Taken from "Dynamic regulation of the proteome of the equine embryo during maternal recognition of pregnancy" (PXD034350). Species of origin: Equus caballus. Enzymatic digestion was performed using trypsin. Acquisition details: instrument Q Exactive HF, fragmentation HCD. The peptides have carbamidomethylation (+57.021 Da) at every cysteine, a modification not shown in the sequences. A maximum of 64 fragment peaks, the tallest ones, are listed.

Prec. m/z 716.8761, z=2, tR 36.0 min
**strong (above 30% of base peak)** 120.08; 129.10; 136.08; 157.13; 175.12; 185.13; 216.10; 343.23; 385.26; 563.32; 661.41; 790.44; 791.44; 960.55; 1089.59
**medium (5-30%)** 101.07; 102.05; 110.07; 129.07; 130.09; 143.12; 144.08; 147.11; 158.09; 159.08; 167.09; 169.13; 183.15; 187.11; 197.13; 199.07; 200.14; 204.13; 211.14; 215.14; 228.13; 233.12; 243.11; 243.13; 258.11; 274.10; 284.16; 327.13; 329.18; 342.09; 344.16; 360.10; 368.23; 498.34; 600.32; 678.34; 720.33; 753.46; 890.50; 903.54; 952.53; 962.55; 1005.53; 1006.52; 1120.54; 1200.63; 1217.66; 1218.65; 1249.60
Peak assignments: 101.07: imm(Q), 102.05: imm(E), 136.08: imm(Y), 158.09: y1-NH3, 175.12: y1, 183.15: int. IP-CO, 199.07: b2-NH3, 211.14: int. IP, 215.14: int. LE-CO, 216.10: b2, 243.11: int. NQ, 243.13: int. LE, 258.11: int. QE, 327.13: b3-NH3, 344.16: b3, 368.23: y3-NH3, 385.26: y3, 498.34: y4, 600.32: y10-H2O++, 661.41: y5, 790.44: y6, 960.55: y8, 1089.59: y9, 1200.63: y10-NH3, 1217.66: y10
Suggested sequence: TNQEGLEYIPLR (prob. 99%)
Mods: none
Molecular formula: C63H101N17O21
Calculated mass: 1431.7358 Da
Precursor mass error: +1.3 ppm
Intensity explained: 47%
Bond coverage: 8 of 11
Species: Equus caballus
Order not shown by the fragments: T1-N2, G5-L6, P10-L11